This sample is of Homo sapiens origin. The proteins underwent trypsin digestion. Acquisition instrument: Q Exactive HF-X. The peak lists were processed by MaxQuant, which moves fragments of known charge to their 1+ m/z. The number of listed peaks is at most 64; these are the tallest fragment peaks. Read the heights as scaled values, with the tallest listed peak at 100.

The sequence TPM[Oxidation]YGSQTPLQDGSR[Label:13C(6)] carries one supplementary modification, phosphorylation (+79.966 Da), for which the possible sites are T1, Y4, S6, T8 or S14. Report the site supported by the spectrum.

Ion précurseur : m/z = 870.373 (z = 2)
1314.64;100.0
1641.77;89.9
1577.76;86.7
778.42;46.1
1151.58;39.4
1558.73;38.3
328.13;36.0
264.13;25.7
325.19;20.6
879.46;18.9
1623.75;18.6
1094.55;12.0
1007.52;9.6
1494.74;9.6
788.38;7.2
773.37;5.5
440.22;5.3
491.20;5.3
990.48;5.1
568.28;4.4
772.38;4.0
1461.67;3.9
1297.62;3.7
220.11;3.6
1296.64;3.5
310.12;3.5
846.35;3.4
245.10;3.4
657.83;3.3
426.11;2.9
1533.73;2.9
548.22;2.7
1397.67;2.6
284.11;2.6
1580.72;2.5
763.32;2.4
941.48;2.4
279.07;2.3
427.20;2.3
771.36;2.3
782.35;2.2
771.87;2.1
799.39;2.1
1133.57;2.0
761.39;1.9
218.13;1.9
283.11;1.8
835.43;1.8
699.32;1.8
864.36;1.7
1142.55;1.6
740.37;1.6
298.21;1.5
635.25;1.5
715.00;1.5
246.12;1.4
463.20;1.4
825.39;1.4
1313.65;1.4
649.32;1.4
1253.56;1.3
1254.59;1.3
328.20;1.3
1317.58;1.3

The modification is located at T1, i.e. T[Phospho]PM[Oxidation]YGSQTPLQDGSR[Label:13C(6)]. Modification at T1 explains y12 at 1314.64, y13 at 1461.67 and y14 at 1558.73; modification at Y4 does not. The modification must be on T1, not on S6, to fit y11 at 1151.58, y12 at 1314.64 and y14 at 1558.73. The fragment evidence, y11 at 1151.58, y12 at 1314.64 and y14 at 1558.73, agrees with T1 but not with T8.

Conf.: secure, 99%
Assignments:
y12 1314.64
y7 778.42
y11 1151.58
y14 1558.73
b3-H3PO4 328.13
y3 325.19
y8 879.46
y10 1094.55
y9 1007.52
y14-CH4SO 1494.74
y4 440.22
b4-H3PO4 491.20
y5 568.28
y13 1461.67
y12-NH3 1297.62
internal-PM[Oxidation] 245.10
y12^2 657.83
b3 426.11
b5-H3PO4 548.22
y13-CH4SO 1397.67
b2 279.07
y14-NH3^2 771.36
y11-H2O 1133.57
y7-NH3 761.39
b8-H3PO4 864.36
b6-H3PO4 635.25
b12-H3PO4 1317.58